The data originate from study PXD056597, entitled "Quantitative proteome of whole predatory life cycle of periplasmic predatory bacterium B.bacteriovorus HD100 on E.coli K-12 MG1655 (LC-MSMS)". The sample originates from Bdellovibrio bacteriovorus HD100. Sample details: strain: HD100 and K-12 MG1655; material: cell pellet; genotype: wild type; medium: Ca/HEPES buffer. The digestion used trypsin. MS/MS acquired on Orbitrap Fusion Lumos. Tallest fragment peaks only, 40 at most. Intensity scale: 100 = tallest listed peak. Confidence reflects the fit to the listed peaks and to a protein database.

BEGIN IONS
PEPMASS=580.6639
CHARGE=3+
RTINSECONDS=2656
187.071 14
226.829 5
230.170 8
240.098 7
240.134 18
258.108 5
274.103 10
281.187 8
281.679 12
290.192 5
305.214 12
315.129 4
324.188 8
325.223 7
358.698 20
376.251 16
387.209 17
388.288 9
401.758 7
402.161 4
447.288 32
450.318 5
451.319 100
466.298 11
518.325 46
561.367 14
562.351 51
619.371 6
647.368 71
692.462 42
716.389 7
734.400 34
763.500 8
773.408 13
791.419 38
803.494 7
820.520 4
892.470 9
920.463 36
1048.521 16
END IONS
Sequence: [+304.2071]-AAAESGEQLQK[+304.2071] (prob. 0.99)
Modified residues: a TMTpro tag on the N-terminus and a TMTpro tag on K11 | Calculated mass: 1738.9711 Da | Source protein: Methyl-accepting transducer domain-containing protein (B9G79_17005, A0A1Z3NCH8) | Location: 384-394 | Residues whose order the peaks leave open: none
Ions assigned: 187.071 internal GE, 240.098 internal EQ-H2O, 258.108 internal EQ, 274.103 internal ESG, 281.679 y2-NH3++, 290.192 y2++, 305.214 cleaved tag, 315.129 internal GEQ, 376.251 b1, 402.161 internal SGEQ, 447.288 b2, 451.319 y1, 518.325 b3, 561.367 y2-H2O, 562.351 y2-NH3, 619.371 a4, 647.368 b4, 692.462 y3, 716.389 b5-H2O, 734.400 b5, 773.408 b6-H2O, 791.419 b6, 803.494 y4-NH3, 820.520 y4, 892.470 a7, 920.463 b7, 1048.521 b8